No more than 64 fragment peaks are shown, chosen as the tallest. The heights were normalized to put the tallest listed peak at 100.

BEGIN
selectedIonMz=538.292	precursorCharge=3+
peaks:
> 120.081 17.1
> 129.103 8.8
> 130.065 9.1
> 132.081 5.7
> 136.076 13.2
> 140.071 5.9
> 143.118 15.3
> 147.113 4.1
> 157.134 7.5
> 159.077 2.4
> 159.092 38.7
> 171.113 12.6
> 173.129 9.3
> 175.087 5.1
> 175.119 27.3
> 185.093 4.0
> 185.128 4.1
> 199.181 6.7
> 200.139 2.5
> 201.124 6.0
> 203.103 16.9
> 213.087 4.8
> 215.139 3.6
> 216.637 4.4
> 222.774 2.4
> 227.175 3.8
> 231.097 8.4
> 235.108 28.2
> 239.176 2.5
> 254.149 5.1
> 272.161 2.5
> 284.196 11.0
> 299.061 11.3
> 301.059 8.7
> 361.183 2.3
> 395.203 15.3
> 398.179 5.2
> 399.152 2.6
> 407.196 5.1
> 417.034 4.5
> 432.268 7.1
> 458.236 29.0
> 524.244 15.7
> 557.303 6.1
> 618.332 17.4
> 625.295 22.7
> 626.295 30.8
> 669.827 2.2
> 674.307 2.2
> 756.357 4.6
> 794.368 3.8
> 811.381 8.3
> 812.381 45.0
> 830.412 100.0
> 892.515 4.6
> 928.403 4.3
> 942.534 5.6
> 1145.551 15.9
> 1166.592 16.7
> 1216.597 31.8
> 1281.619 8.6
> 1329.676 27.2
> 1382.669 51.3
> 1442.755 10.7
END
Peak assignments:
y1+ 175.12
y3+ 432.27
y3++ 216.64
y5+ 618.33
y7+ 830.41
y10+ 1145.55
y11+ 1216.60
y12+ 1329.68
y13+ 1442.76
b2+ 171.11
b3+ 284.20
y7-NH3++ 407.20
y8-NH3+ 928.40
a2+ 143.12
int(LAS-H2O) 254.15
int(LAS) 272.16
int(DPDA) 399.15
Match: GLLLASLDPDADTRR
Posterior probability: 99%
Formula: C68H117N21O24 | Matched intensity: 36% | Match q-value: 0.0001 | Precursor neutral mass: 1611.854 Da | Residues whose order the peaks leave open: G1-L2, S6-D8, P9-D10, A11-D12, T13-R14

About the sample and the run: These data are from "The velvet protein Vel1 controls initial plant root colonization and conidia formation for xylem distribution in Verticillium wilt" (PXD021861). The material is from Verticillium dahliae JR2. Recorded for this sample: strain: JR2; material: mycelium; medium: potato dextrose medium; time: 72 h growth; extract: GFP-Trap affinity pull-down. Digestion: trypsin. The peptides were measured on Q Exactive HF. Fragment peaks have been charge-reduced to 1+ wherever their charge could be determined.